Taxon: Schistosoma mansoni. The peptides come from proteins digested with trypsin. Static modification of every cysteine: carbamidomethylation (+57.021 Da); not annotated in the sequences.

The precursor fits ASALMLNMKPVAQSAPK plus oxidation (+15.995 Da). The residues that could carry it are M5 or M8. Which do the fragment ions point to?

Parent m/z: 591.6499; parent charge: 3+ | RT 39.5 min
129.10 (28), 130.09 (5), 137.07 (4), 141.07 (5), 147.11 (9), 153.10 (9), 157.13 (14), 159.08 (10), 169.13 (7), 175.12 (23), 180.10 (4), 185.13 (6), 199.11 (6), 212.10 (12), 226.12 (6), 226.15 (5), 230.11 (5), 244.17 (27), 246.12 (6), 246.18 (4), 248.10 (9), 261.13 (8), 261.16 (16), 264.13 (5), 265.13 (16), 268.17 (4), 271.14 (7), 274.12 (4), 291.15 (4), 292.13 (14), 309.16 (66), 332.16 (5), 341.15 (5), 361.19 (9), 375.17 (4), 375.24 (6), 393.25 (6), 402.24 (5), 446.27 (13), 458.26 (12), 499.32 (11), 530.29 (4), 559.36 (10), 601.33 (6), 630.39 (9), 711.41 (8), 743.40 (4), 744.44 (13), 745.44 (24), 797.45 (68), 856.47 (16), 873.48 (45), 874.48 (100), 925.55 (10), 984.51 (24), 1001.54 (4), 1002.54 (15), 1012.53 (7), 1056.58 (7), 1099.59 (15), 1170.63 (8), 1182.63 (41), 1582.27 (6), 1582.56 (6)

So it is M5: ASALM[+15.9949]LNMKPVAQSAPK. A modification at M5 accounts for y10 at 1056.58 and y11 at 1170.63, whereas one at M8 does not.

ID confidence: very strong, 99%
Fragment ions:
y1-H2O	129.10
y1-NH3	130.09
b2-H2O	141.07
y1	147.11
b2	159.08
b3-H2O	212.10
y2-H2O	226.15
b3	230.11
y2	244.17
int. PVA	268.17
int. ALM[+15.9949]	332.16
int. M[+15.9949]LN	375.17
y4	402.24
y5	530.29
y6	601.33
y8	797.45
y9	925.55
y10	1056.58
y11	1170.63